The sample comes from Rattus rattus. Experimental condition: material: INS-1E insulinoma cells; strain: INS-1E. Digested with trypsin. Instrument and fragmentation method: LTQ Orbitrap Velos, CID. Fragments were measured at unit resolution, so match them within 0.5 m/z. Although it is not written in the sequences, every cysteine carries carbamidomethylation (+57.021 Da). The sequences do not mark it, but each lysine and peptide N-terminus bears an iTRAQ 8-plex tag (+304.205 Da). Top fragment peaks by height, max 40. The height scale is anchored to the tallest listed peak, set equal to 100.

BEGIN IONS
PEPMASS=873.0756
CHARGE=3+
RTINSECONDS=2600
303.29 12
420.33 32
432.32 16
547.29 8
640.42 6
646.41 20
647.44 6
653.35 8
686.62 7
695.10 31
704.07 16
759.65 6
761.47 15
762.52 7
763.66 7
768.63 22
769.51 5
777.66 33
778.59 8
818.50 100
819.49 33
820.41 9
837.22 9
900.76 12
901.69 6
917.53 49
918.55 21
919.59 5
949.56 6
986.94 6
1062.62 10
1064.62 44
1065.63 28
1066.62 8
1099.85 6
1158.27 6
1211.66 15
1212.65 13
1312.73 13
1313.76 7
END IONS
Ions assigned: y3+ = 303.29 | y4+ = 432.32 | y5+ = 547.29 | y6+ = 646.41 | y7+ = 761.47 | y8+ = 818.50 | y9+ = 917.53 | y10+ = 1064.62 | y11+ = 1211.66 | y12+ = 1312.73 | y20++ = 1099.85 | b1+ = 420.33 | b3+ = 640.42 | b6+ = 949.56 | b7+ = 1062.62 | b9++ = 653.35 | b10++ = 704.07 | b11++ = 777.66 | b13++ = 900.76 | b18++ = 1158.27 | b10-H2O++ = 695.10 | b11-H2O++ = 768.63 | y6+ iso1 = 647.44 | y7+ iso1 = 762.52 | y8+ iso1 = 819.49 | y9+ iso1 = 918.55 | y10+ iso1 = 1065.63 | y11+ iso1 = 1212.65 | y12+ iso1 = 1313.76
Best candidate: N(+0.98)GYHGDLNETFFVGDVDEGAR - confident, 98%
Modifications: deamidation on N1; Source protein: Methionine aminopeptidase (Metap1, D3ZE72)